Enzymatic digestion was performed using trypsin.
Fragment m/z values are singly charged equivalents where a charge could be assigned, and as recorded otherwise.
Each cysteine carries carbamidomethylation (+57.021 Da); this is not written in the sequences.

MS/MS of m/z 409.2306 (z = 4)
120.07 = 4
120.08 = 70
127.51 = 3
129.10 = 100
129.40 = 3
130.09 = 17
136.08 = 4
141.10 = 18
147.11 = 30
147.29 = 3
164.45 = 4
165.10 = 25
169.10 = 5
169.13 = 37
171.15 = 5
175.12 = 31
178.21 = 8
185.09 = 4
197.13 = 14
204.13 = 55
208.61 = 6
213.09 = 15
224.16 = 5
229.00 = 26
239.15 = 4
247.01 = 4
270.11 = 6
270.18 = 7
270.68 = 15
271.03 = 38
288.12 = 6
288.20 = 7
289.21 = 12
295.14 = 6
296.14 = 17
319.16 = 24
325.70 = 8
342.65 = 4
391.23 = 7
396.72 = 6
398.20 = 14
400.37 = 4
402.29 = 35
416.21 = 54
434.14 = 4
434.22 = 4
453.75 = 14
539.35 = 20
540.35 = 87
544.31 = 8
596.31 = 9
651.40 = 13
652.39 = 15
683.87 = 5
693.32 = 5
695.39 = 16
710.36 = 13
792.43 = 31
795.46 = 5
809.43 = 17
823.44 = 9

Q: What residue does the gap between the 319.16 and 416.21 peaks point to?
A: The residue matching the gap of 97.05 is proline (P), residue mass 97.05.

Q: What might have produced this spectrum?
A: APVVRPQDNLKPDGK
Probability correct: 99%

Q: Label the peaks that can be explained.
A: y1+ at 147.11, y2+ at 204.13, y3+ at 319.16, y4+ at 416.21, y4++ at 208.61, y5+ at 544.31, y12++ at 683.87, b2+ at 169.10, y1-H2O+ at 129.10, y1-NH3+ at 130.09, y4-H2O+ at 398.20, a2+ at 141.10, internal-PDG at 270.11